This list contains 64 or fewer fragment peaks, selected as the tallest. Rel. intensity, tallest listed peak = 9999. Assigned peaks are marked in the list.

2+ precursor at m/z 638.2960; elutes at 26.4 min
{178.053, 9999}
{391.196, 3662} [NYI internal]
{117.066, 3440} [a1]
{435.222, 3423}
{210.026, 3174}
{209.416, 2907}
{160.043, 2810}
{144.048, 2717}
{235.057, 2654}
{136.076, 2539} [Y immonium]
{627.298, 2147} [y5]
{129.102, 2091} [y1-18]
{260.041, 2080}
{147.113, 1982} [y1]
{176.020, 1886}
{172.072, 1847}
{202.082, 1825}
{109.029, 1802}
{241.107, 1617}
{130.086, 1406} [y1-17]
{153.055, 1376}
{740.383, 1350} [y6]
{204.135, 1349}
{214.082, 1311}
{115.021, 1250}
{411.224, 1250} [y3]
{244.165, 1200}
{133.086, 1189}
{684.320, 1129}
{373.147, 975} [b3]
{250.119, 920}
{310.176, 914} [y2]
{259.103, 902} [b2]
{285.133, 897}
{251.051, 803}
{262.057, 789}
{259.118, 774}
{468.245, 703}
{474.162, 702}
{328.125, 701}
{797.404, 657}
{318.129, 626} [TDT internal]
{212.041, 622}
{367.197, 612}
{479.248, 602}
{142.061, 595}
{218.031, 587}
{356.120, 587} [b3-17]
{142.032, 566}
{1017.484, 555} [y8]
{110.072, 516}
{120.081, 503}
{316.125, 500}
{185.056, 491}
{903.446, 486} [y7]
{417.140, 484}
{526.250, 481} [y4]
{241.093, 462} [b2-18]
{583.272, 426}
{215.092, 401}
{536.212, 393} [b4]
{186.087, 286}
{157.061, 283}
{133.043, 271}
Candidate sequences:
1. [Carbamidomethyl]-SNNYITDTYK (prob. 70%)
2. anything else (prob. 30%)

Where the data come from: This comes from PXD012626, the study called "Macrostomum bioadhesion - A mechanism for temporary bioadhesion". The biological source of the sample is Macrostomum lignano. Experimental condition: strain: DV1; material: adhesive footprints. Digestion enzyme: trypsin. Data were collected with HCD fragmentation on Q Exactive.